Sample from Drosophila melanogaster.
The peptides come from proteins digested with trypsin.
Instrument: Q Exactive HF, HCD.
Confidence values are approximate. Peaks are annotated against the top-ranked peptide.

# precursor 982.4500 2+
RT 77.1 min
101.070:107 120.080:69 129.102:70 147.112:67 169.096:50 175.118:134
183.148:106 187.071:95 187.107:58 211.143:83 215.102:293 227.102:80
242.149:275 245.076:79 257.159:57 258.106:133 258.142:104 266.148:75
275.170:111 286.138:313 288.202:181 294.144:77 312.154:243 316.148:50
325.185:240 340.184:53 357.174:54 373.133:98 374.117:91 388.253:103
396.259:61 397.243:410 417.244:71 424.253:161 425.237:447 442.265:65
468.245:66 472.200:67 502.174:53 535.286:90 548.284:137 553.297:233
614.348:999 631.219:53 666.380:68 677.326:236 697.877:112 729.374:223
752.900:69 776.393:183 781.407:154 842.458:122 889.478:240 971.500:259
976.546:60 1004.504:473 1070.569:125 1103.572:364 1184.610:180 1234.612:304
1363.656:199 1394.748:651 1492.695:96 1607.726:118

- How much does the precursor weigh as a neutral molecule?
  A neutral mass of 1962.885 Da follows from (m/z − 1.00728) × 2.

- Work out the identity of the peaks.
  175.118 y1; 187.107 a2; 215.102 b2; 258.106 internal DAA; 258.142 a3; 286.138 b3; 288.202 y2; 357.174 b4; 373.133 internal DAAD; 374.117 internal DEE; 417.244 y3; 472.200 b5; 548.284 y4; 677.326 y5; 776.393 y6; 889.478 y7; 1004.504 y8; 1103.572 y9; 1234.612 y10; 1363.656 y11; 1492.695 y12; 1607.726 y13

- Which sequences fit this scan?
  VDAADEEMVDLVEMEIR (99%)

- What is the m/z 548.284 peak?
  At m/z 548.284: y4, corresponding to the last 4 residues (MEIR), charge 1+.

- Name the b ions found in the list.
  b2, b3, b4 and b5.

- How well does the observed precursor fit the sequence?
  -3.1 ppm, based on a calculated m/z of 982.4530.

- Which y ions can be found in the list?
  y1, y2, y3, y4, y5, y6, y7, y8, y9, y10, y11, y12 and y13.